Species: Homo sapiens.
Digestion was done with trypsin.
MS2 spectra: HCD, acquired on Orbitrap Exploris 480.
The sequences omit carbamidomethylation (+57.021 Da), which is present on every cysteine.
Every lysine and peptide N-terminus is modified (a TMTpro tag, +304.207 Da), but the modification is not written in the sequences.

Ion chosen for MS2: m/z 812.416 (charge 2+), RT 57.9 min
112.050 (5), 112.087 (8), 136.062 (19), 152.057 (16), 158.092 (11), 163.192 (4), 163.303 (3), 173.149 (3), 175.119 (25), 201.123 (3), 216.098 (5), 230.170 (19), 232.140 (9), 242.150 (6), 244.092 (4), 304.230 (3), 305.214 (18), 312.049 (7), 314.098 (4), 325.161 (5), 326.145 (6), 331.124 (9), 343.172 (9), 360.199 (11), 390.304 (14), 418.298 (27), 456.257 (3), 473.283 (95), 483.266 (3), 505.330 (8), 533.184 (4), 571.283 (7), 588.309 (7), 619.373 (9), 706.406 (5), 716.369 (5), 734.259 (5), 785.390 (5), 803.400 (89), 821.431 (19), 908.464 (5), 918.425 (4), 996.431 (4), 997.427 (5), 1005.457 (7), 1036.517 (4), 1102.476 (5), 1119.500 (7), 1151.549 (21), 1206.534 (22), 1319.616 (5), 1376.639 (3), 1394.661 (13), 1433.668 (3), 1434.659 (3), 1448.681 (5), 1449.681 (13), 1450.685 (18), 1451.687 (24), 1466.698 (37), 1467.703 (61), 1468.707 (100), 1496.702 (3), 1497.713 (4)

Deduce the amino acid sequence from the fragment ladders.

The precursor ion (m/z 812.416, charge 2+) has a neutral mass of 1622.817 Da.

Reading the y ions from the C-terminus, with water plus a proton (19.018) as the start:
y1 175.119: +156.101 = R
y2 232.140: +57.021 = G
y3 360.199: +128.059 = Q
y4 473.283: +113.084 = L/I
y5 588.309: +115.026 = D
y6 716.369: +128.060 = Q
y7 803.400: +87.031 = S
y8 918.425: +115.025 = D
y9 1005.457: +87.032 = S
y10 1119.500: +114.043 = N
y11 1206.534: +87.034 = S
Gap from the last y ion to MH+: 417.29 = L/I with the terminal +304.21

Series: b; read from: N-terminus; start: a proton (1.007):
b1 418.298: +417.291 = L/I with the terminal +304.21
b2 505.330: +87.032 = S
b3 619.373: +114.043 = N
b4 706.406: +87.033 = S
b5 821.431: +115.025 = D
b6 908.464: +87.033 = S
b7 1036.517: +128.053 = Q
b8 1151.549: +115.032 = D

The peptide in the match is LSNSDSQDIQGR, at 1622.818 Da by calculation. The mass differences alone cannot distinguish L from I.

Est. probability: 99%
Peak labels: 473.283 is y4, 803.400 is y7, 418.298 is b1, 175.119 is y1, 1206.534 is y11, 1151.549 is b8, 821.431 is b5, 305.214 is tag ion, 390.304 is a1, 360.199 is y3, 158.092 is y1-NH3, 619.373 is b3, 343.172 is y3-NH3, 331.124 is int DSQ, 232.140 is y2, 112.087 is imm R-NH3, 505.330 is b2, 588.309 is y5, 1005.457 is y9, 571.283 is y5-NH3, 1119.500 is y10, 242.150 is int IQ, 716.369 is y6, 785.390 is y7-H2O, 706.406 is b4, 908.464 is b6, 1102.476 is y10-NH3, 216.098 is int SQ, 918.425 is y8, 244.092 is int QD, 1036.517 is b7, 456.257 is y4-NH3